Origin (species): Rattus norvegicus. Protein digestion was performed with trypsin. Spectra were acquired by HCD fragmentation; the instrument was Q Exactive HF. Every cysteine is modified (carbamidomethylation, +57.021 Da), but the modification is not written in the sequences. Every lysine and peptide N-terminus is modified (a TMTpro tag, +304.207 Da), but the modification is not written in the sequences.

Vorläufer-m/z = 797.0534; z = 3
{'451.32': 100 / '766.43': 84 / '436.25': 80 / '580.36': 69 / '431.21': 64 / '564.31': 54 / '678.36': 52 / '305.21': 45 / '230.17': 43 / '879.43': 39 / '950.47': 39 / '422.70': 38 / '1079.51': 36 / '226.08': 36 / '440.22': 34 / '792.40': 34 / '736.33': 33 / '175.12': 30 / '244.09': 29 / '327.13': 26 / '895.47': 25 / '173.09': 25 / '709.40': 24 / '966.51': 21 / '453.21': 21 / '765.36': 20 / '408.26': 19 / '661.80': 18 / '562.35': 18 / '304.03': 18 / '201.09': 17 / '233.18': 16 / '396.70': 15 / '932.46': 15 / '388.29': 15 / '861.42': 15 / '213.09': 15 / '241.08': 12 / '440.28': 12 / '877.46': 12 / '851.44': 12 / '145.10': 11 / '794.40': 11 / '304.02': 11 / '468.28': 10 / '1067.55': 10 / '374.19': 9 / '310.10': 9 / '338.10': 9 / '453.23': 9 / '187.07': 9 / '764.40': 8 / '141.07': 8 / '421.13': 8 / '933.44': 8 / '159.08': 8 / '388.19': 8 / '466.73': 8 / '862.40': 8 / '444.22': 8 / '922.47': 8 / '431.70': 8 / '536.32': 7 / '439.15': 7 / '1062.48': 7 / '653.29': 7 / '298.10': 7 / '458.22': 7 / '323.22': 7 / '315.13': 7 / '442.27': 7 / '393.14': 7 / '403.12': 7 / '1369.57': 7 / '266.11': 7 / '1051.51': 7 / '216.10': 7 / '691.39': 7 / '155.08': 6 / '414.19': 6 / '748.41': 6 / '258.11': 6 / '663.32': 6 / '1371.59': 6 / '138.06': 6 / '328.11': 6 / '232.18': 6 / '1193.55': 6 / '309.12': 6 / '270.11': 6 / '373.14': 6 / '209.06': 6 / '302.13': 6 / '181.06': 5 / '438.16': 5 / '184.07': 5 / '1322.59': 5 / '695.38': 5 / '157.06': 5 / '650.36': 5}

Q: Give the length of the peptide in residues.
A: It has 16 residues.

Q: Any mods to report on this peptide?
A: None to report.

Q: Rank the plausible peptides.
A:
#1 MQNNSAENETAEGEEK (99%)

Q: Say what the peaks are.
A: [(451.32, "y1"), (580.36, "y2"), (709.40, "y3"), (766.43, "y4"), (895.47, "y5"), (966.51, "y6"), (1067.55, "y7"), (436.25, "b1"), (564.31, "b2"), (678.36, "b3"), (792.40, "b4"), (879.43, "b5"), (950.47, "b6"), (1079.51, "b7"), (1193.55, "b8"), (1322.59, "b9"), (562.35, "y2-H2O"), (691.39, "y3-H2O"), (748.41, "y4-H2O"), (877.46, "y5-H2O"), (861.42, "b5-H2O"), (862.40, "b5-NH3"), (932.46, "b6-H2O"), (933.44, "b6-NH3"), (1062.48, "b7-NH3"), (408.26, "a1"), (536.32, "a2"), (650.36, "a3"), (764.40, "a4"), (851.44, "a5"), (922.47, "a6"), (1051.51, "a7"), (141.07, "int SA-H2O"), (145.10, "int TA-CO"), (155.08, "int TA-H2O"), (159.08, "int SA"), (173.09, "int TA"), (187.07, "int EG"), (201.09, "int AE"), (216.10, "int EN-CO"), (226.08, "int EN-H2O"), (244.09, "int EN"), (258.11, "int AEG"), (302.13, "int ETA"), (315.13, "int AEN"), (373.14, "int ENE"), (305.21, "intact tag")]

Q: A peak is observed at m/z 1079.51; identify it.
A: The annotation at m/z 1079.51 is b7, which stands for the first 7 residues (MQNNSAE), charge 1+.

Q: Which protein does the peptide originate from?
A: Non-muscle caldesmon (Cald1, Q62736), residues 131 to 146.

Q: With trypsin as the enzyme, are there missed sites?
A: Zero.